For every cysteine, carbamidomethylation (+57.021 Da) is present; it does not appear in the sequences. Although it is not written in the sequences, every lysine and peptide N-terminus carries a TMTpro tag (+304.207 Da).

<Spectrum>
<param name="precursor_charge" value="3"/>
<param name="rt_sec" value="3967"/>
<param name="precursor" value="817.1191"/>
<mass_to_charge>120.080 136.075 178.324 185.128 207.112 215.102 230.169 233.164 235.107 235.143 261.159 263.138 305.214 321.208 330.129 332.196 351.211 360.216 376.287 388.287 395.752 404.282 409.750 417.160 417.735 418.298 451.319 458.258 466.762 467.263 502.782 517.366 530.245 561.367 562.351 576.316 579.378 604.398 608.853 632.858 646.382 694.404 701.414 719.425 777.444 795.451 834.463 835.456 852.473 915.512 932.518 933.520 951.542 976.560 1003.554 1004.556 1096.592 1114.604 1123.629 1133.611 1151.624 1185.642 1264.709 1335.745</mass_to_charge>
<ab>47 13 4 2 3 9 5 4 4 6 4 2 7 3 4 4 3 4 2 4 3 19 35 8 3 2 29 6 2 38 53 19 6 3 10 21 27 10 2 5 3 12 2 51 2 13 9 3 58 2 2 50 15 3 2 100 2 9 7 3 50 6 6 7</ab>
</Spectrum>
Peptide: VLSDVDAFIAYVGTDQK
Assignment confidence: 0.99
Molecular formula: C99[13C]14H179N21[15N]4O34
Calculated mass: 2448.3397 Da
Precursor mass error: -1.7 ppm
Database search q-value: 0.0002
Source protein: Exportin-5 (XPO5, Q9HAV4)
Protein positions: 688-704
Protein's organism: Homo sapiens
Residues the ladder does not order: V5-D6
Peaks accounted for: 1004.56 = b7, 852.47 = y5, 719.43 = b4, 1151.62 = b8, 933.52 = b6, 120.08 = F immonium, 451.32 = y1, 579.38 = y2, 404.28 = b1, 517.37 = b2, 951.54 = y6, 795.45 = y4, 136.08 = Y immonium, 694.40 = y3, 604.40 = b3, 562.35 = y2-NH3, 834.46 = y5-H2O, 1114.60 = y7, 215.10 = DV internal, 417.16 = SDVD internal, 1123.63 = a8, 305.21 = cleaved tag, 1335.75 = b10, 1185.64 = y8, 1264.71 = b9, 235.14 = YV-CO internal, 233.16 = FI-CO internal, 261.16 = FI internal, 330.13 = DVD internal, 235.11 = AY internal, 332.20 = AFI internal, 561.37 = y2-H2O, 1133.61 = b8-H2O, 207.11 = AY-CO internal, 417.74 = y5-H2O²⁺, 976.56 = a7, 1096.59 = y7-H2O, 263.14 = YV internal, 777.44 = y4-H2O, 915.51 = b6-H2O, 376.29 = a1, 701.41 = b4-H2O, 185.13 = IA internal

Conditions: Organism(s): Homo sapiens. The study tests whether the multi-kinase inhibitor Regorafenib acts through DHODH inhibition in neuroblastoma. Proteomes of SK-N-BE(2)C cells treated with Regorafenib or DMSO were compared with DHODH shRNA knockdown and LacZ control cells, three biological replicates each. All samples were multiplexed in one TMTpro 18-plex set and fractionated. Conditions of this sample: strain: SK-N-BE(2)C; material: cells; medium: DMEM with 10% fetal bovine serum; mixed conditions: Regorafenib vs DMSO vehicle, DHODH shRNA knockdown vs LacZ control; fraction: fraction 7. The digest was prepared with trypsin. Run on Orbitrap Fusion Lumos, fragmented with HCD.